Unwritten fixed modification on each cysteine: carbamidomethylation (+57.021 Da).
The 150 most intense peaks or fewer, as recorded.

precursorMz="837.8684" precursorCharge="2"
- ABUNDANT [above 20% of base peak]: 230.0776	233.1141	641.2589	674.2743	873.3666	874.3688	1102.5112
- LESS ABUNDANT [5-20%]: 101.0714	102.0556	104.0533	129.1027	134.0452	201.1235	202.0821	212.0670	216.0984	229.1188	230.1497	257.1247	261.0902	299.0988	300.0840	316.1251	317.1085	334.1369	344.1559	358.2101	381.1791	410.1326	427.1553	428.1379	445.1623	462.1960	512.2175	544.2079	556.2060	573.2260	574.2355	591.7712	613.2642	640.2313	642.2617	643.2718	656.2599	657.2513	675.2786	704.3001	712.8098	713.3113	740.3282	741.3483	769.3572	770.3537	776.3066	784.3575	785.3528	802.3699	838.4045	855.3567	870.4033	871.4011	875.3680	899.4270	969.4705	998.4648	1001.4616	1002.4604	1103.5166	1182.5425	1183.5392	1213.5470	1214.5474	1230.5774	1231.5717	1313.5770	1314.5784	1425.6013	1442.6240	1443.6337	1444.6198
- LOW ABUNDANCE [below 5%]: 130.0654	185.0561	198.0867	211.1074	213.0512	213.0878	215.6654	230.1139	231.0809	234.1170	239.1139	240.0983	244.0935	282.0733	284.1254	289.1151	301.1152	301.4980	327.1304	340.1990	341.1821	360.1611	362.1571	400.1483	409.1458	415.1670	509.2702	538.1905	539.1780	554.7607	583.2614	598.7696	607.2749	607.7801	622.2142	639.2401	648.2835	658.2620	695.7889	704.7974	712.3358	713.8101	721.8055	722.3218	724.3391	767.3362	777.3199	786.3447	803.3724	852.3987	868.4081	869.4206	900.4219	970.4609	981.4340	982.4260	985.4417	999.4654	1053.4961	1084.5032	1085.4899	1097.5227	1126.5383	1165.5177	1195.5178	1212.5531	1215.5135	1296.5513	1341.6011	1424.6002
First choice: DNSQQTKPPGEMEVD, 99%
Error: +1.2 ppm; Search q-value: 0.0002; Protein match: Heat shock 70 kDa protein 4L (RCJMB04_15d24, Q5F3J8); Order not shown by the fragments: D1-N2, P9-G10
Matched peaks: imm Q 101.0714 | imm E 102.0556 | imm M 104.0533 | y1 134.0452 | internal SQ-H2O 198.0867 | internal EV-CO 201.1235 | a2 202.0821 | internal EV-H2O 211.1074 | b2-H2O 212.0670 | b2-NH3 213.0512 | internal SQ 216.0984 | internal EV 229.1188 | b2 230.0776 | internal QT 230.1139 | internal TK 230.1497 | b2 isotope 231.0809 | y2 233.1141 | y2 isotope 234.1170 | internal QQ 257.1247 | internal EM 261.0902 | internal PGE 284.1254 | a3 289.1151 | b3-H2O 299.0988 | b3-NH3 300.0840 | b3 317.1085 | internal QTK-H2O 340.1990 | internal SQQ 344.1559 | internal QTK 358.2101 | internal MEV 360.1611 | y3 362.1571 | internal PPGE 381.1791 | internal PGEM 415.1670 | b4-H2O 427.1553 | b4-NH3 428.1379 | b4 445.1623 | internal PPGEM 512.2175 | internal PGEME 544.2079 | b5-NH3 556.2060 | b5 573.2260 | b11-NH3^2 583.2614 | b11^2 591.7712 | y11-NH3^2 607.2749 | y11-NH3^2 isotope 607.7801 | internal PPGEME 641.2589 | internal PPGEME isotope 642.2617 | internal PGEMEV 643.2718 | b12-H2O^2 648.2835 | b6-H2O 656.2599 | b6-NH3 657.2513 | b6 674.2743 | b6 isotope 675.2786 | b13-H2O^2 712.8098 | b13-NH3^2 713.3113 | b13-NH3^2 isotope 713.8101 | b13^2 721.8055 | y7 776.3066 | b7-H2O 784.3575 | b7 802.3699 | b7 isotope 803.3724 | y8-H2O 855.3567 | y8 873.3666 | y8 isotope 874.3688 | y8 2nd isotope 875.3680 | b8 899.4270 | y9 1001.4616 | y9 isotope 1002.4604 | b10 1053.4961 | y10-H2O 1084.5032 | y10-NH3 1085.4899 | y10 1102.5112 | y10 isotope 1103.5166 | b11-NH3 1165.5177 | b11 1182.5425 | b11 isotope 1183.5392 | y11-H2O 1212.5531 | y11-NH3 1213.5470 | y11-NH3 isotope 1214.5474 | y11 1230.5774 | y11 isotope 1231.5717 | b12-NH3 1296.5513 | b12 1313.5770 | b12 isotope 1314.5784 | y12-NH3 1341.6011 | b13-H2O 1424.6002 | b13-NH3 1425.6013 | b13 1442.6240 | b13 isotope 1443.6337

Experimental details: A survey of the proteomes of about 100 taxonomically diverse organisms from all kingdoms of life (bacteria, archaea, protists, fungi, plants, animals), measured with one standardized workflow using a microstructured chromatography column. Eukaryotic digests were split into 8 high-pH reversed-phase fractions, while prokaryotes were measured as single runs. The data are used to compare proteome composition across species and to train peptide property prediction. Sample details: organism: Gallus gallus; fraction: high-pH fraction 7. Proteins were proteolysed with trypsin. Instrument: Q Exactive (fragmentation by HCD).